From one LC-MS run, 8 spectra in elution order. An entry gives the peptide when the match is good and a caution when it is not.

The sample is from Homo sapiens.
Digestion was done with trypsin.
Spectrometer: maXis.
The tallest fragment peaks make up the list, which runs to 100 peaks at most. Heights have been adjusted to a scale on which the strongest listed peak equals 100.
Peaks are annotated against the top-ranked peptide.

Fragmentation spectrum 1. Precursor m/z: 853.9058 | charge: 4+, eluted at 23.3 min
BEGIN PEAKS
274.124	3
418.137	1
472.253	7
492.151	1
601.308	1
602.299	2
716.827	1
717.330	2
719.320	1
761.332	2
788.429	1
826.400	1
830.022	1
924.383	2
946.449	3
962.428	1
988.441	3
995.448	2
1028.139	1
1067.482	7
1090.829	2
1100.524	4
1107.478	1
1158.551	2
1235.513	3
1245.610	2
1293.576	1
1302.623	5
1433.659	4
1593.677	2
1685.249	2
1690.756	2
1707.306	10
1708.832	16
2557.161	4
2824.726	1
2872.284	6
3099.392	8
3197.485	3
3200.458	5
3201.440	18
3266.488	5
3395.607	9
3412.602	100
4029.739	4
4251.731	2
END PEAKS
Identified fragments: none
Candidate sequences: unidentified
Precursor neutral mass: 3411.594 Da

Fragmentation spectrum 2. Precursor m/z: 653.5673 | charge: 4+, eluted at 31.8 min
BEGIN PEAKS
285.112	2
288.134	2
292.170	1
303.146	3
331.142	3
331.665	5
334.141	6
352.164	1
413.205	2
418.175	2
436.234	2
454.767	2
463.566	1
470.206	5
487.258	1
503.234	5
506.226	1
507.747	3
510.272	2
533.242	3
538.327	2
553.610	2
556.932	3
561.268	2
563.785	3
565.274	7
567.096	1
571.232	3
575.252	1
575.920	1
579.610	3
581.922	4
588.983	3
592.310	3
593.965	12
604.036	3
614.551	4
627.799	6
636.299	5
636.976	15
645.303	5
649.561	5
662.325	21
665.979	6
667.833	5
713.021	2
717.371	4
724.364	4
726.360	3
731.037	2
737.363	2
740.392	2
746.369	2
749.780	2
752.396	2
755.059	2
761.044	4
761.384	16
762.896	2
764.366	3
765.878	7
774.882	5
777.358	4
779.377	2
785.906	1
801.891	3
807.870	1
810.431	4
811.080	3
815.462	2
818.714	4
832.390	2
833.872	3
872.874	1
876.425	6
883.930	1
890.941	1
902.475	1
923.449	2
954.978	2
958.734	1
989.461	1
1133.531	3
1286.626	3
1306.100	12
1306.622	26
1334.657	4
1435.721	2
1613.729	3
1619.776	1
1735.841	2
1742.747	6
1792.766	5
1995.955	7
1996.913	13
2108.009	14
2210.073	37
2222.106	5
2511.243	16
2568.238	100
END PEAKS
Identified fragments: 436.234 (y3); 565.274 (y4); 662.325 (y5); 331.665 (y5++); 777.358 (y6); 876.425 (y7); 563.785 (y9++); 989.461 (y16++); 1735.841 (b15); 645.303 (y5-NH3); 1334.657 (y11-NH3); 667.833 (y11-NH3++); 288.134 (b3-H2O); 503.234 (b5-H2O); 832.390 (b8-H2O)
Candidate sequences:
  GTFSQLSELHC(+57.02)D(-18.01)KLHVDPENFR 35%
  GT(-18.01)FSQLSELHC(+57.02)DKLHVDPENFR 15%
  GTFSQLS(-18.01)ELHC(+57.02)DKLHVDPENFR 15%
  GTFSQLSE(-18.01)LHC(+57.02)DKLHVDPENFR 10%
The site of the modification is ambiguous.
Precursor neutral mass: 2610.240 Da

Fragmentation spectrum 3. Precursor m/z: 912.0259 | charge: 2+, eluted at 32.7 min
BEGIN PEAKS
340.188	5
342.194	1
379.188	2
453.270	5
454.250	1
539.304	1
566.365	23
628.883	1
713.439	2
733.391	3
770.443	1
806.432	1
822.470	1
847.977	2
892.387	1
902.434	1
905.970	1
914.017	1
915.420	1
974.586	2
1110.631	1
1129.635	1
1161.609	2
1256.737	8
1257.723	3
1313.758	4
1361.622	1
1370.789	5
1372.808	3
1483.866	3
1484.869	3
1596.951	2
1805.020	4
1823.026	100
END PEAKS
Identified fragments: 566.365 (y5); 713.439 (y6); 1256.737 (y11); 628.883 (y11++); 1313.758 (y12); 1370.789 (y13); 1483.866 (y14); 1596.951 (y15); 340.188 (b3); 453.270 (b4); 1110.631 (b11); 733.391 (b8-H2O); 1484.869 (y14 M+1)
Candidate sequences:
  PELLGGPSVFLFPPKPK 45%
  PELLGGPSVFIFPPKPK 45%
These differ only by I and L, which have the same mass.
Precursor neutral mass: 1822.037 Da

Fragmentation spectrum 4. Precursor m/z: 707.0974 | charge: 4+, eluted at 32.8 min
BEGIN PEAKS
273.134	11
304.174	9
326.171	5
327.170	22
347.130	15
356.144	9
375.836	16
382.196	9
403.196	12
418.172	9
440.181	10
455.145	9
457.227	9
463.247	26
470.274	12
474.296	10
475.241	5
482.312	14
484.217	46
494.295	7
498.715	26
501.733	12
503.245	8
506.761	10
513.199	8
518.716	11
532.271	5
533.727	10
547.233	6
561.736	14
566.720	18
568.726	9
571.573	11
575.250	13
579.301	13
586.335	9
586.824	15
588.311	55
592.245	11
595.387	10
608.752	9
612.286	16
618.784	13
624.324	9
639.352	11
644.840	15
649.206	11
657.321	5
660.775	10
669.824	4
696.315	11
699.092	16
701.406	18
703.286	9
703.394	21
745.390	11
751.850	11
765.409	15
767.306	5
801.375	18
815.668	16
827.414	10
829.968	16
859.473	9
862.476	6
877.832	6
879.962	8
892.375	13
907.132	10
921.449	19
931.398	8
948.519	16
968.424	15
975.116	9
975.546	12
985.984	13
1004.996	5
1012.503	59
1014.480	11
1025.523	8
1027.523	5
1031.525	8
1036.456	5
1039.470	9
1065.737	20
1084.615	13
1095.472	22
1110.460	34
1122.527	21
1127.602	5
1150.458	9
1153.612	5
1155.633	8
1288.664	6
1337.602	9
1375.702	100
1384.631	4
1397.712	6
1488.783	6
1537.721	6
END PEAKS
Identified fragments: 588.311 (y5); 701.406 (y6); 463.247 (y8++); 1012.503 (y9); 506.761 (y9++); 1288.664 (y11); 644.840 (y11++); 1375.702 (y12); 1488.783 (y13); 457.227 (b3); 1110.460 (b9); 1337.602 (b12); 1537.721 (b14); 767.306 (b6-NH3); 1150.458 (b10-NH3); 575.250 (b10-H2O++); 660.775 (b12-NH3++); 273.134 (a2); 484.217 (int(RDPD))
Candidate sequences:
  NWRDPDQT(-18.01)DGLGLSYLSSHIANVER 20%
  NWRDPDQTD(-18.01)GLGLSYLSSHIANVER 10%
The site of the modification is ambiguous.
Precursor neutral mass: 2824.360 Da

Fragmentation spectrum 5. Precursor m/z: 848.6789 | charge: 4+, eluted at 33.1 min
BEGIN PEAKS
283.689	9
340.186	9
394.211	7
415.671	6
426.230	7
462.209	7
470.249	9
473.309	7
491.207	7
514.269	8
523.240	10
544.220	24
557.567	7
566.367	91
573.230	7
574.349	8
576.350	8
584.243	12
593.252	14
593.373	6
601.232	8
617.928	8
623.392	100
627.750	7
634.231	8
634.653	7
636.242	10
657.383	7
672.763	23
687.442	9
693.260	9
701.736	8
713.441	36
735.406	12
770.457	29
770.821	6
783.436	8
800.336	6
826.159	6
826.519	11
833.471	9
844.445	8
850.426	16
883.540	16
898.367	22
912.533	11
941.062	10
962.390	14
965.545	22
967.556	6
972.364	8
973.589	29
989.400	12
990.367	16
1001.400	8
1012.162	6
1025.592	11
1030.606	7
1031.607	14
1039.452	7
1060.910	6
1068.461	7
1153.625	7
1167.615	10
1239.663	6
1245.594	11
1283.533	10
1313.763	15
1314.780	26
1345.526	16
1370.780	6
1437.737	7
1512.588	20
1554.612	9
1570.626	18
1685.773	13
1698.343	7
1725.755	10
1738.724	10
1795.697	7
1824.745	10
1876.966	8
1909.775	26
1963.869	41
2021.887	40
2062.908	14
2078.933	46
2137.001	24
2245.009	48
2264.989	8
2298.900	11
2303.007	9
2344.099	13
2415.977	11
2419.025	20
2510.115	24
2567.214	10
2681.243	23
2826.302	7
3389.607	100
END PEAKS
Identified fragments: 566.367 (y5); 283.689 (y5++); 713.441 (y6); 826.519 (y7); 973.589 (y8); 1313.763 (y12); 657.383 (y12++); 1370.780 (y13); 415.671 (b7++); 990.367 (b8); 544.220 (b9++); 672.763 (b11++); 1512.588 (b13); 1795.697 (b15); 898.367 (b15++); 2021.887 (b17); 2078.933 (b18); 1068.461 (b19++); 2826.302 (b25); 967.556 (y18-NH3++); 972.364 (b8-H2O); 584.243 (b10-NH3++); 2303.007 (b21-NH3)
Candidate sequences:
  SC(+57.02)DKTHTC(+57.02)PPC(+57.02)PAPE(+57.02)LLGGPSVFLFPPKPK 40%
Precursor neutral mass: 3390.686 Da

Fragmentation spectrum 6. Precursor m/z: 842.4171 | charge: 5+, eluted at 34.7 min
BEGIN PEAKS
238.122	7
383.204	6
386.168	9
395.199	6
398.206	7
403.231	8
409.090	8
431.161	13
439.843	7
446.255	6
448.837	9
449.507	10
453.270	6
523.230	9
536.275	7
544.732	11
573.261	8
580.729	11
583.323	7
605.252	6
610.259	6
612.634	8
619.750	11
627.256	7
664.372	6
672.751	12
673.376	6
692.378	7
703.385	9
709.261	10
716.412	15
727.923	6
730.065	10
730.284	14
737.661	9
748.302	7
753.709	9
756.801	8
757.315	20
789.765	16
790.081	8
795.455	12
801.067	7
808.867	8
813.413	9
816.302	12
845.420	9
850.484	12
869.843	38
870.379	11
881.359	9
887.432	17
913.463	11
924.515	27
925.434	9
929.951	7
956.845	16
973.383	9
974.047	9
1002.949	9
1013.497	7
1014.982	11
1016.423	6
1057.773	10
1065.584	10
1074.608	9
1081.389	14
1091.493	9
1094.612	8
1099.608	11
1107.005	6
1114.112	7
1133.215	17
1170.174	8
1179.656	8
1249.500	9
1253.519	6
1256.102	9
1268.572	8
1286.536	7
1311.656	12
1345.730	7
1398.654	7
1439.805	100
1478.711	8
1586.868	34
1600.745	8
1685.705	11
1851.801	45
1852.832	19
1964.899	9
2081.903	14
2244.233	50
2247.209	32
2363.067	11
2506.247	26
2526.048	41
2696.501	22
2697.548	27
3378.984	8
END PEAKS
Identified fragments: 1439.805 (y12); 1586.868 (y13); 850.484 (y14++); 1065.584 (y18++); 2244.233 (y20); 2696.501 (y24); 672.751 (b11++); 448.837 (b11+++); 756.801 (b13++); 869.843 (b15++); 1851.801 (b16); 1964.899 (b17); 703.385 (y6-NH3); 1099.608 (y9-H2O); 1114.112 (y20-NH3++); 1170.174 (y21-H2O++); 748.302 (b13-NH3++); 1002.949 (b18-NH3++); 398.206 (int(PK(+57.02)D)); 453.270 (int(PELL)); 523.230 (int(PPC(+57.02)PA))
Candidate sequences:
  SC(+57.02)DKTHTC(+57.02)PPC(+57.02)PAPELLGGPSVFLFPPKPK(+57.02)DTLMISR 15%
  SC(+57.02)DKTHTC(+57.02)PPC(+57.02)PAPELLGGPSVFLFPPKPKD(+57.02)TLMISR 10%
  SC(+57.02)DKTHTC(+57.02)PPC(+57.02)PAPELLGGPSVFLFPPK(+57.02)PKDTLMISR 10%
  SC(+57.02)DKTHTC(+57.02)PPC(+57.02)PAPELLGGPSVFLFPPKPKDTLM(+57.02)ISR 5%
The site of the modification is ambiguous.
Precursor neutral mass: 4207.049 Da

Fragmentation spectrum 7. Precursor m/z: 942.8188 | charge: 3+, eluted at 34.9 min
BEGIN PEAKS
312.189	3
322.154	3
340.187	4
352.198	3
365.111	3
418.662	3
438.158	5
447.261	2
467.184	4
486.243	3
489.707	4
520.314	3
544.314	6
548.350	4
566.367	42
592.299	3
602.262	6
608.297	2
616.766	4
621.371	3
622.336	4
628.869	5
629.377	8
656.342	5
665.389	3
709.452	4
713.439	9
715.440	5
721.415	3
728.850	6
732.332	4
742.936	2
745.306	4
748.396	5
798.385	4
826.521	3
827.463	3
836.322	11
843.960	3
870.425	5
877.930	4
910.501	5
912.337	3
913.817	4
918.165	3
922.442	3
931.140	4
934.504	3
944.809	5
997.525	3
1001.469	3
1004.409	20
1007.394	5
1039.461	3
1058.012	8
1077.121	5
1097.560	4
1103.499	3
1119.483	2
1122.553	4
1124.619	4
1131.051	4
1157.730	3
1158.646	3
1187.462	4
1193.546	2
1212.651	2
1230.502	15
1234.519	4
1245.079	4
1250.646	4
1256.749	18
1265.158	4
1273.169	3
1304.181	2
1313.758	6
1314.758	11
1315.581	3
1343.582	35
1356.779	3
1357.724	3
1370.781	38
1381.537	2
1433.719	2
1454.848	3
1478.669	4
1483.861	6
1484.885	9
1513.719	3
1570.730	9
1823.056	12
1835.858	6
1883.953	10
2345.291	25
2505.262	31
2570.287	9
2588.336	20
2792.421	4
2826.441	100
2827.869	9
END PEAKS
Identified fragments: 566.367 (y5); 713.439 (y6); 826.521 (y7); 1256.749 (y11); 628.869 (y11++); 1313.758 (y12); 1370.781 (y13); 1483.861 (y14); 1823.056 (y17); 1124.619 (y21++); 2345.291 (y22); 2505.262 (y23); 2588.336 (y24); 322.154 (b3); 836.322 (b7); 418.662 (b7++); 467.184 (b8++); 1004.409 (b9); 1230.502 (b11); 1343.582 (b12); 728.850 (b13++); 1513.719 (b14); 1570.730 (b15); 1131.051 (b21++); 2570.287 (y24-H2O); 1835.858 (b18-H2O); 2826.441 (prec); 340.187 (int(PEL)); 447.261 (int(SVFL)); 544.314 (int(PSVFL))
Candidate sequences:
  THT(-18.01)C(+57.02)PPC(+57.02)PAPELLGGPSVFLFPPKPK 75%
  T(-18.01)HTC(+57.02)PPC(+57.02)PAPELLGGPSVFLFPPKPK 15%
The site of the modification is ambiguous.
Precursor neutral mass: 2825.435 Da

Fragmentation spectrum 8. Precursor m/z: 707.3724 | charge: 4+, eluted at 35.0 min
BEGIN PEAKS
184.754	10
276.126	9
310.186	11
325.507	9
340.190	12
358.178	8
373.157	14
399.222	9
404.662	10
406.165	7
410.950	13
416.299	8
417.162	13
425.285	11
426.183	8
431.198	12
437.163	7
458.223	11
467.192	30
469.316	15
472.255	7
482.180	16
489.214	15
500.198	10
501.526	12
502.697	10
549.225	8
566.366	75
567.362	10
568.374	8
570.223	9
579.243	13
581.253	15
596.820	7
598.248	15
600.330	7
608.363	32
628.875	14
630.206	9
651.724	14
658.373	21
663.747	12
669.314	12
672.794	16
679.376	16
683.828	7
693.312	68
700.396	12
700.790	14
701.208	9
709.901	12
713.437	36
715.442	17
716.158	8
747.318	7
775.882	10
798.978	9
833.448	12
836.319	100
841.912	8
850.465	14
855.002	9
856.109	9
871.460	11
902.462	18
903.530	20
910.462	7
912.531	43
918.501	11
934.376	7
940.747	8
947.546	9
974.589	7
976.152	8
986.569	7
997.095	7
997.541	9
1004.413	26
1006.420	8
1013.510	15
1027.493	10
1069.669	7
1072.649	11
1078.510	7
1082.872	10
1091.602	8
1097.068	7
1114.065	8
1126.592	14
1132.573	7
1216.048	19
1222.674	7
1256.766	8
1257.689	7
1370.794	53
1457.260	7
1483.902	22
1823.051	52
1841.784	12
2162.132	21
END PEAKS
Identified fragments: none
Candidate sequences: unknown
Precursor neutral mass: 2825.460 Da